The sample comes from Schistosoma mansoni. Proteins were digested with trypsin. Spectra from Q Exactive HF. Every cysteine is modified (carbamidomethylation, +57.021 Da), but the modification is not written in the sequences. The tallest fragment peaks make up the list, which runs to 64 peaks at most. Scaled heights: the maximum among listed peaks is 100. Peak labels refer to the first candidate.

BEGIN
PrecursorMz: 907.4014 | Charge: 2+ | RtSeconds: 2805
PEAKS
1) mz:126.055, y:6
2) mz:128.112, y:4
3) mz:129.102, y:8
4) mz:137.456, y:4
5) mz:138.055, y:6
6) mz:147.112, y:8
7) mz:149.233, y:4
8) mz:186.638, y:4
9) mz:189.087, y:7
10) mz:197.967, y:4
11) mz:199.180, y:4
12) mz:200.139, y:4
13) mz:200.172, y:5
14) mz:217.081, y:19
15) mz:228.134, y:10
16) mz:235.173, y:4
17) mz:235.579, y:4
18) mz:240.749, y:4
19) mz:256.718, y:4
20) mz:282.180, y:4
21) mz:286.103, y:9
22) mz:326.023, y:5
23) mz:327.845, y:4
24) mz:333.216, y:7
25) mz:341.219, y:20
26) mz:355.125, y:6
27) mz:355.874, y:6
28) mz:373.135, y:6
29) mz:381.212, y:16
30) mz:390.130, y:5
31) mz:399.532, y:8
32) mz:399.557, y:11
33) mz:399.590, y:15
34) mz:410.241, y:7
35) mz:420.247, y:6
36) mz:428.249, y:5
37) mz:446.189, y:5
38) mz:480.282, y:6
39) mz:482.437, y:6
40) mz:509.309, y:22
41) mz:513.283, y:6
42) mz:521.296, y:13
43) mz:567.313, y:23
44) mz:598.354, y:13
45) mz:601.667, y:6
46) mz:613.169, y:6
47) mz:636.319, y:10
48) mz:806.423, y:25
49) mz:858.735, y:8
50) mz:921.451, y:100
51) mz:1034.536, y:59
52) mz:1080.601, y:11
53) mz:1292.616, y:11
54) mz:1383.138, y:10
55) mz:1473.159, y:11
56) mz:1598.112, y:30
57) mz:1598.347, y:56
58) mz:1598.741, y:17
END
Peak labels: 147.11 = y1 | 333.22 = y3 | 420.25 = y4 | 521.30 = y5 | 636.32 = y6 | 806.42 = y8 | 921.45 = y9 | 1034.54 = y10 | 1292.62 = y12 | 217.08 = b2 | 129.10 = y1-18 | 286.10 = b3-18 | 373.14 = b4-18 | 189.09 = a2 | 390.13 = MEE internal
First choice: SESSMEELN(deam)GIDTSSVK [high, 99%]
Elemental formula: C72H120N18O34S
Calculated monoisotopic mass: 1812.7935 Da
Bond coverage: 10 of 16
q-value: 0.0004
Source protein: Mucin-5AC-like (G4VSD6)
Residues: 62-78
Protein's organism: Schistosoma mansoni
Neutral mass: 1812.788 Da
Order not shown by the fragments: S1-E2, S3-M5, G10-I11, S15-V16